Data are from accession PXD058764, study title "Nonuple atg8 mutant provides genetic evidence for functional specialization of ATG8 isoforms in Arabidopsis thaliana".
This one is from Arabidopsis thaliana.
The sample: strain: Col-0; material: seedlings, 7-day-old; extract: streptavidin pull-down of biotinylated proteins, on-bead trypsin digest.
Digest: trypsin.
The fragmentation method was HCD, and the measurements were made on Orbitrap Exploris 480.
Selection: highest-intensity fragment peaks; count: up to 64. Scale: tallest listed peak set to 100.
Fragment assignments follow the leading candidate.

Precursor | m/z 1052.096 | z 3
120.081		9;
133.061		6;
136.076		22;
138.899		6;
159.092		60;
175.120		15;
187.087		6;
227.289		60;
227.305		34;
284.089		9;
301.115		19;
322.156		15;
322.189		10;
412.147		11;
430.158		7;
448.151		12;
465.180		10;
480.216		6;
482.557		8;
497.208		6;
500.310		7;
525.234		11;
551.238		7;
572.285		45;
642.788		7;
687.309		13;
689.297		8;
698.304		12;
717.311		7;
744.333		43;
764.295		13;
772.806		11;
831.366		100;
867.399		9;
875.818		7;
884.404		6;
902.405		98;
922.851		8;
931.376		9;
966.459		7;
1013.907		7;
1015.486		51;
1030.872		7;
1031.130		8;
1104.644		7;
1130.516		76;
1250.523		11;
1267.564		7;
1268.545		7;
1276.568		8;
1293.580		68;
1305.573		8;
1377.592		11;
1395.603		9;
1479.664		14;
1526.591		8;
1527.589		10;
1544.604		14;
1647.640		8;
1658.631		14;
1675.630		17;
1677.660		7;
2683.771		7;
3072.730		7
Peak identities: y_1 = 175.120 | y_2 = 322.189 | y_4 = 572.285 | y_5 = 687.309 | y_6 = 744.333 | y_7 = 831.366 | y_8 = 902.405 | y_9 = 1015.486 | y_10 = 1130.516 | y_11 = 1293.580 | y_12 = 1479.664 | b_4 = 430.158 | b_12 = 1395.603 | b_12++ = 698.304 | b_13 = 1544.604 | b_13++ = 772.806 | b_14 = 1675.630 | b_3-H2O = 284.089 | b_4-H2O = 412.147 | b_5-H2O = 525.234 | b_11-NH3 = 1250.523 | b_12-H2O = 1377.592 | b_12-H2O++ = 689.297 | b_13-H2O = 1526.591 | b_13-NH3++ = 764.295 | b_15-NH3++ = 922.851 | a_14 = 1647.640 | int GDQ = 301.115 | int WYD = 465.180 | Imm-F = 120.081 | Imm-Y = 136.076 | Imm-W = 159.092 | b_13-H2O 13C = 1527.589
ID: EGDQLNNLHDMQC[+45.9877]MWYDLASGDSYFR
Match confidence: 99%
Mods: methylthio (MMTS) blocking on C13 | Elemental formula: C134H192N36O45S4 | Intensity explained: 72% | Backbone bonds with an ion: 14 of 25